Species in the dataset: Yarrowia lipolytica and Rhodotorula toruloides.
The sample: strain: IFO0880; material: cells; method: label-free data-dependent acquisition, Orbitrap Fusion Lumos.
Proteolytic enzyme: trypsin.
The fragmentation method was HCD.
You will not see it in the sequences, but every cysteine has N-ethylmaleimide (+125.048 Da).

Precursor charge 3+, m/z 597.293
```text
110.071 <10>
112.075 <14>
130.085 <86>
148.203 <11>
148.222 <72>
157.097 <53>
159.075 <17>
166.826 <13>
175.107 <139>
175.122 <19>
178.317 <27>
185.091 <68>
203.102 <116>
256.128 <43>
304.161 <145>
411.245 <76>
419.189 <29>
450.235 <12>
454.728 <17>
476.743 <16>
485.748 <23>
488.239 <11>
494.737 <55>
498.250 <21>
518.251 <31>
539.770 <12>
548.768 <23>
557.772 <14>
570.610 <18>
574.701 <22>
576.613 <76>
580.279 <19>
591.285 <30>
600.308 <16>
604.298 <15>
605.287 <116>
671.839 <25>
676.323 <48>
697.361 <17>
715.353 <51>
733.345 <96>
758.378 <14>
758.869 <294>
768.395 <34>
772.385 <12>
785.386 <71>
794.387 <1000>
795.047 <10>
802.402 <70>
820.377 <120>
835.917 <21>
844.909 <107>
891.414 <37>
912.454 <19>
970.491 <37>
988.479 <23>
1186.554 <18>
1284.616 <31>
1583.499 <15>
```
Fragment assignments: y2 (304.16), y3 (419.19), y4 (518.25), y5 (605.29), y6 (676.32), y7 (733.35), y8 (820.38), y9 (891.41), y10++ (494.74), y12 (1186.55), y13++ (671.84), y14++ (715.35), y15++ (758.87), y16++ (794.39), y17++ (844.91), b2 (203.10), b6 (604.30), b8 (802.40), b9++ (450.24), b10 (970.49), b10++ (485.75), b12++ (557.77), b2-H2O (185.09), b3-H2O (256.13), b10-H2O++ (476.74), b12-H2O++ (548.77), a2 (175.11), prec-H2O+++ (591.29), internal AS (159.08)
Proposed peptide: TTASSRPTPASGASVDER (secure, 99%)
Modifications: none
Formula: C71H120N24O30
Monoisotopic mass: 1788.8602 Da
Explained intensity: 76%
Bond coverage: 15 of 17
Measured neutral mass: 1788.857 Da